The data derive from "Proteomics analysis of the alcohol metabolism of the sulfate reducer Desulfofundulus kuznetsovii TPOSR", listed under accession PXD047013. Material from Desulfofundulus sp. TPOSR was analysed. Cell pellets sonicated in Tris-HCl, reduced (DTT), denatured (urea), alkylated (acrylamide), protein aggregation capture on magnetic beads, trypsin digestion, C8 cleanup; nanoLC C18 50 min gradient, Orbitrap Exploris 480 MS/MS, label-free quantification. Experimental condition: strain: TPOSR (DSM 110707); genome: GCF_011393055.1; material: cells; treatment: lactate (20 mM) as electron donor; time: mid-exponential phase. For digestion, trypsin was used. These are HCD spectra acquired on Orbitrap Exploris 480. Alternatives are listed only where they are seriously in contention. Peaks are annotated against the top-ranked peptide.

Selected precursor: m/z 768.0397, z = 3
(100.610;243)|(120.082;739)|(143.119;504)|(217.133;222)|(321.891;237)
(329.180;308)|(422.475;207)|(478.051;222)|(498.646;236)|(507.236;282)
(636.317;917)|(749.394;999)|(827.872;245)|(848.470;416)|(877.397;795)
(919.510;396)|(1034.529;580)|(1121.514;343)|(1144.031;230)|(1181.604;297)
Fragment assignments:
y5 636.32
y6 +L 749.39
y7 +V 848.47
y8 +A 919.51
y9 +D 1034.53
y10 +F 1181.60
b8 877.40
b10 +PF 1121.51
Imm-F 120.08
Likeliest peptide: VHFASYGDPFFDAVLEQFGR
Match probability: 90%
Modifications: none
Monoisotopic mass: 2301.0855 Da
Matched intensity: 65%
Cleavages seen: 7 of 19
Protein match: SNF2 family N-terminal domain-containing protein (SAMN02745219_00717, A0A1M6CQ88)
Position in protein: 1063-1082
Observed mass: 2301.097 Da
Order not shown by the fragments: V1-D8, P9-F10, E16-R20